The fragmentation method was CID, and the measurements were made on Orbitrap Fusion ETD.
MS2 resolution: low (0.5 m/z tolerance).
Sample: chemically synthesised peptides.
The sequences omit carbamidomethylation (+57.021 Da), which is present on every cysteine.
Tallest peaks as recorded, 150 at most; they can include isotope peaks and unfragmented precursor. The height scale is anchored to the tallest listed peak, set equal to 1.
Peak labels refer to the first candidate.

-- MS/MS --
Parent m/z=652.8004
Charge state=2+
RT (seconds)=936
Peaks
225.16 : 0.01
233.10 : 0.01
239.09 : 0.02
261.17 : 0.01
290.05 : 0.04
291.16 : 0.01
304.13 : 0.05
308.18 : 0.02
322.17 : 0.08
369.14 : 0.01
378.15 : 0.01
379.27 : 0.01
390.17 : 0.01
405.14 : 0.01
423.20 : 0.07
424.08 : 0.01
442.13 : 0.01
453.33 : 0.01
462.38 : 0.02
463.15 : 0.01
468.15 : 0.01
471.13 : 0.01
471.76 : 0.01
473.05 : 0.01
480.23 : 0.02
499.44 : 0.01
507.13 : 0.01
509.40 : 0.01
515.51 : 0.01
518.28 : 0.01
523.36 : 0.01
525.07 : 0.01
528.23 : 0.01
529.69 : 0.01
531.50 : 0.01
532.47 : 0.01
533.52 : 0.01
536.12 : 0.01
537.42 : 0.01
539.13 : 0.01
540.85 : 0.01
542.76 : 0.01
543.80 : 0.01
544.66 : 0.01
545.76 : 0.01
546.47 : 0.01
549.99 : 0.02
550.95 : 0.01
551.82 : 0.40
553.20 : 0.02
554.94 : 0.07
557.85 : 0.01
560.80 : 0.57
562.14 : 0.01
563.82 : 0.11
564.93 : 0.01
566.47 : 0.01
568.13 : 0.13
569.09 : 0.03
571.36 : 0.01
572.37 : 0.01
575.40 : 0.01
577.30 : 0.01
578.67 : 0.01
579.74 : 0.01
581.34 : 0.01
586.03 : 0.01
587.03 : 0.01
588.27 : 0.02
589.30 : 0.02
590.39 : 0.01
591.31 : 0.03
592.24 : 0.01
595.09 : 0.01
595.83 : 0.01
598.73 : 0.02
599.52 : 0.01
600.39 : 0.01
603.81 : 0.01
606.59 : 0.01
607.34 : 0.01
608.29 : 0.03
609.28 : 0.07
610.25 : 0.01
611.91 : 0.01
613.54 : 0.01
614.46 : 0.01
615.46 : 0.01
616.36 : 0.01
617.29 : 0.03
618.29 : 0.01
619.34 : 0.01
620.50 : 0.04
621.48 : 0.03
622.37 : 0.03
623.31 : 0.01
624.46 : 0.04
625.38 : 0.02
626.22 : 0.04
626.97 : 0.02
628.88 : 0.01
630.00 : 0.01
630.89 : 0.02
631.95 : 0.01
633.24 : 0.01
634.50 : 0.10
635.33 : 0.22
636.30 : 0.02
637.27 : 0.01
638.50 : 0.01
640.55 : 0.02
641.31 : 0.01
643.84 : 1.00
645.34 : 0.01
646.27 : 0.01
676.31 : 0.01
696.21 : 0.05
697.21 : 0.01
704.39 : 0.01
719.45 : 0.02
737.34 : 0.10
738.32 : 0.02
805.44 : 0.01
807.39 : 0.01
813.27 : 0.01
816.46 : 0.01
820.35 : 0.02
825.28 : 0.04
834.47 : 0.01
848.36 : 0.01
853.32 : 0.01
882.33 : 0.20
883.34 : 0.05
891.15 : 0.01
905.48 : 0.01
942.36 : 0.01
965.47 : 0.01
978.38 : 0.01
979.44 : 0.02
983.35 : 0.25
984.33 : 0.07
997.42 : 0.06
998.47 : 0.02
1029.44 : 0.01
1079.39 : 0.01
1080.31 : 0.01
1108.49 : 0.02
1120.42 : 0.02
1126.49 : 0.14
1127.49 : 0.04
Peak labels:
568.13,y4
696.21,y5
825.28,y6
882.33,y7
983.35,y8
1120.42,y9
560.80,y9++
617.29,y10++
322.17,b3
423.20,b4
609.28,b6
737.34,b7
997.42,b9
1126.49,b10
563.82,b10++
290.05,y2-H2O
551.82,y9-H2O++
304.13,b3-H2O
591.31,b6-H2O
643.84,precursor-H2O++
424.08,b4 iso1
569.09,y4 iso1
592.24,b6-H2O iso1
610.25,b6 iso1
697.21,y5 iso1
738.32,b7 iso1
883.34,y7 iso1
984.33,y8 iso1
998.47,b9 iso1
1127.49,b10 iso1
Putative peptide: ALHTGEKPYEC
Estimated confidence: high
Not ruled out: ALHTADKPYEC, very low
More than one sequence is compatible with the scan.
Chemical formula: C56H85N15O19S | Precursor error: -0.3 ppm | Share of listed intensity explained: 67% | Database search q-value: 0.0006 | Specificity: one end was not made by the enzyme | Order not fixed by the main ion series: P8-Y9